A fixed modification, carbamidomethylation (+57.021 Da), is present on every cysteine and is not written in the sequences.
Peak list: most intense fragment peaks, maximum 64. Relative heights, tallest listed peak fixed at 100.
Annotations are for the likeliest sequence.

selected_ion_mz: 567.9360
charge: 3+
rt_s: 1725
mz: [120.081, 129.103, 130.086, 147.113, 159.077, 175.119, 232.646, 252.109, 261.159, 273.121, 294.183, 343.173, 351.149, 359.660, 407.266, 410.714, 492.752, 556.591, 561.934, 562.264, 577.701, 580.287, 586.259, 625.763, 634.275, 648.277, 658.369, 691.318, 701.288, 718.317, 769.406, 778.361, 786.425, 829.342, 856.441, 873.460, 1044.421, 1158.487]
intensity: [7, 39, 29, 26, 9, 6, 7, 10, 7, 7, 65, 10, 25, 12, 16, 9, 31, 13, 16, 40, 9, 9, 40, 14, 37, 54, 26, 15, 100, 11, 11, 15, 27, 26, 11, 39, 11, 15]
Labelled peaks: 147.113 [y1 +K]; 294.183 [y2 +F]; 407.266 [y3 +I]; 658.369 [y5 +NH]; 786.425 [y6 +Q]; 873.460 [y7 +S]; 343.173 [b3 +DAR]; 586.259 [b5 +EN]; 701.288 [b6 +D]; 351.149 [b6 2+]; 829.342 [b7 +Q]; 1044.421 [b9 +SQ]; 1158.487 [b10 +N]; 648.277 [b11 2+ +H]; 778.361 [b13 2+ +IF]; 129.103 [y1-H2O]; 130.086 [y1-NH3]; 769.406 [y6-NH3]; 856.441 [y7-NH3]; 492.752 [y8-NH3 2+]; 159.077 [a2]; 561.934 [precursor-H2O 3+]; 562.264 [precursor-NH3 3+]; 252.109 [int. NH]; 261.159 [int. IF]; 120.081 [F immonium]
Candidate: DARENDQSQNHIFK
Confidence: near certain
PTMs: none
Elemental formula: C70H108N24O26
Precursor mass error: -0.3 ppm
Backbone bonds with an ion: 10 of 13
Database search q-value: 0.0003
Order not shown by the fragments: D1-R3, E4-N5

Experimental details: Proteins were subjected to digestion with trypsin. MS/MS on Q Exactive, fragmentation by HCD.